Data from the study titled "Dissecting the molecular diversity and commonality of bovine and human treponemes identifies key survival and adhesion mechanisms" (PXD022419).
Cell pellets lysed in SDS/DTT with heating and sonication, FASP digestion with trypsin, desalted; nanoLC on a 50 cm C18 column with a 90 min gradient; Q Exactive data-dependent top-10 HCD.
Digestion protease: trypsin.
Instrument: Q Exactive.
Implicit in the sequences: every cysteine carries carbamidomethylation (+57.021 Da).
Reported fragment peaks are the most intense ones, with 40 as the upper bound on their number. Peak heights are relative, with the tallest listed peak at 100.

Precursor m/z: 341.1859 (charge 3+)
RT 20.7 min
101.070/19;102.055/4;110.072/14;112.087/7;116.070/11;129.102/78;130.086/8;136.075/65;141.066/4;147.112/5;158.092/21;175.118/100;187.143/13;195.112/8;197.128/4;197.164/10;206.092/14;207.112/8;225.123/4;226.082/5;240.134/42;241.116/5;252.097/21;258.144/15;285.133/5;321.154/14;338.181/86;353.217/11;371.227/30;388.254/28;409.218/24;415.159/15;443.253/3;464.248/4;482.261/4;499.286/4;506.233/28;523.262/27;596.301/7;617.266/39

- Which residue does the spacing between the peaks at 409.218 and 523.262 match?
  Difference 114.044, in line with asparagine (N) (residue mass 114.043).

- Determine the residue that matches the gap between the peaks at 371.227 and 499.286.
  Measured gap 128.059 versus residue mass 128.059: a match to glutamine (Q).

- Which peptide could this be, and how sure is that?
  KELQNAYR - confident

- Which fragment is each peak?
  101.07 is Imm-Q; 102.06 is Imm-E; 112.09 is Imm-R-NH3; 136.08 is Imm-Y; 158.09 is y1-NH3; 175.12 is y1; 240.13 is b2-H2O; 241.12 is b2-NH3; 258.14 is b2; 321.15 is y2-NH3; 338.18 is y2; 353.22 is b3-H2O; 371.23 is b3; 409.22 is y3; 482.26 is b4-NH3; 499.29 is b4; 506.23 is y4-NH3; 523.26 is y4; 596.30 is b5-NH3

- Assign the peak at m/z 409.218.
  Ion y3 is the peak at m/z 409.218: the last 3 residues (AYR), charge 1+.

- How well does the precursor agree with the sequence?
  The error is +0.6 ppm, given a calculated m/z of 341.1857.

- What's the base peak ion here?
  The peak at m/z 175.118 is assigned to y1, which represents the last residue (R), charge 1+.